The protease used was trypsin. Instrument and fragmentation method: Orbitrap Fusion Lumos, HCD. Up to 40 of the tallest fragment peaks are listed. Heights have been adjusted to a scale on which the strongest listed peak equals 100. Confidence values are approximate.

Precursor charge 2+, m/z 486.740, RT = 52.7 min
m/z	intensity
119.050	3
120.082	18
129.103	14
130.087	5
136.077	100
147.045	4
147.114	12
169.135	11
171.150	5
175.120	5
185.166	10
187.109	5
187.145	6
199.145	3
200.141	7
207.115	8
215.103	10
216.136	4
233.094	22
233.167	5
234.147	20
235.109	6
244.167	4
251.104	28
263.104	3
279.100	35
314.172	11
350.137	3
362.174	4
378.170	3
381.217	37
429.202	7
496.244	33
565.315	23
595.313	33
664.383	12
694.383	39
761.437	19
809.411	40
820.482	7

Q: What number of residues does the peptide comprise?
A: Peptide length = 8 residues.

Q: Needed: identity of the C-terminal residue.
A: Lysine (K)

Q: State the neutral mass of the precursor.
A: 971.465 Da = 2 × (m/z − 1.00728).

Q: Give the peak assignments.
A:
147.11 y1
234.15 y2
381.22 y3
496.24 y4
595.31 y5
694.38 y6
809.41 y7
279.10 b2
378.17 b3
129.10 y1-H2O
130.09 y1-NH3
216.14 y2-H2O
251.10 a2
171.15 internal VV-CO
187.11 internal DV-CO
199.15 internal VV
207.12 internal FS-CO
215.10 internal DV
235.11 internal FS
263.10 internal DF
314.17 internal DVV
350.14 internal DFS
362.17 internal VDF
429.20 internal DVVD
120.08 imm(F)
136.08 imm(Y)

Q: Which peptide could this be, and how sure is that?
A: YDVVDFSK [0.99]

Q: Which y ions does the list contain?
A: y1, y2, y3, y4, y5, y6 and y7.

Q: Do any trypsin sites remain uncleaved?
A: Missed cleavages: none.